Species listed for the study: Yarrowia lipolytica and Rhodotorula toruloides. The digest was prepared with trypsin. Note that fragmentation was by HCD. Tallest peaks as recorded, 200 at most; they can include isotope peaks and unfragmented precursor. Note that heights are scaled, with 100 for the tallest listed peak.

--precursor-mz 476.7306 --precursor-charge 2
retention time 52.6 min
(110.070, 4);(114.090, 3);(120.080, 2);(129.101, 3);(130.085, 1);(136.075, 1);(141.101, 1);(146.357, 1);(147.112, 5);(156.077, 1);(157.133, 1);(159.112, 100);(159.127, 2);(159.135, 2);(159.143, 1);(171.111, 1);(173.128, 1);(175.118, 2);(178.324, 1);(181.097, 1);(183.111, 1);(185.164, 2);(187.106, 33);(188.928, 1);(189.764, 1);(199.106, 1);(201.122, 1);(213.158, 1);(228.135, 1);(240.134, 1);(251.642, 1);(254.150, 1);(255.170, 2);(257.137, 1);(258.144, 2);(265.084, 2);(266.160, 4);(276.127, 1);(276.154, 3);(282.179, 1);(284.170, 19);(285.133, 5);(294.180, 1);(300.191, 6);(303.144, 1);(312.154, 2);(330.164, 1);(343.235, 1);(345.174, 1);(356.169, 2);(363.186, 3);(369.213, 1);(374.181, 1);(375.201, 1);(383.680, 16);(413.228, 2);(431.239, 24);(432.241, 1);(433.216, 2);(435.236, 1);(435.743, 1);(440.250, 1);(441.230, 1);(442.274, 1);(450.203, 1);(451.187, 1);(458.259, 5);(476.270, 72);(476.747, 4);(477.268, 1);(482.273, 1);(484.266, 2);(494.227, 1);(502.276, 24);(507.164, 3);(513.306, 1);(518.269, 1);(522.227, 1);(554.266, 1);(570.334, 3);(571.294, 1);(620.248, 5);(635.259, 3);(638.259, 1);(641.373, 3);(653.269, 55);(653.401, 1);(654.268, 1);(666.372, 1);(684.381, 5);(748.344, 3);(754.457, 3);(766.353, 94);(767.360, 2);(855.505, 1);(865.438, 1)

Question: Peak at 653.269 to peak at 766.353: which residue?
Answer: Taking the difference yields 113.084, in agreement with leucine or isoleucine (L/I), residue mass 113.084.

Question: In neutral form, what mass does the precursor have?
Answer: 951.447 Da, the result of (m/z minus 1.00728) times 2.

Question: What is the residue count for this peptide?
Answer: 8 residues long.

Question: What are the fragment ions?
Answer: 110.070: imm. H | 120.080: imm. F | 129.101: y1-H2O | 130.085: y1-NH3 | 147.112: y1 | 159.112: a2 | 185.164: internal VL-CO | 187.106: b2 | 213.158: internal VL | 251.642: y4(2+) | 257.137: internal FH-CO | 265.084: internal LC[+47.9847] | 266.160: y2-H2O | 282.179: b3-H2O | 284.170: y2 | 285.133: internal FH | 300.191: b3 | 356.169: internal AFH | 383.680: y6(2+) | 413.228: y3-H2O | 431.239: y3 | 432.241: y3 iso1 | 433.216: y7(2+) | 451.187: b4 | 484.266: y4-H2O | 494.227: a5 | 502.276: y4 | 507.164: internal C[+47.9847]AFH | 522.227: b5 | 653.269: y5 | 654.268: y5 iso1 | 766.353: y6 | 767.360: y6 iso1

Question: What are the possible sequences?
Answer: SVLC[+47.9847]AFHK
Confidence: highly likely, 90%

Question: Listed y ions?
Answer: y1, y2, y3, y4, y5, y6 and y7.

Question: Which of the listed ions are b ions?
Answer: b2, b3, b4 and b5.

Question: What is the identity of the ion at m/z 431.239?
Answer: The signal at m/z 431.239 corresponds to y3, namely the last 3 residues (FHK), charge 1+.

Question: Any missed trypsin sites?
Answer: Missed cleavages: none.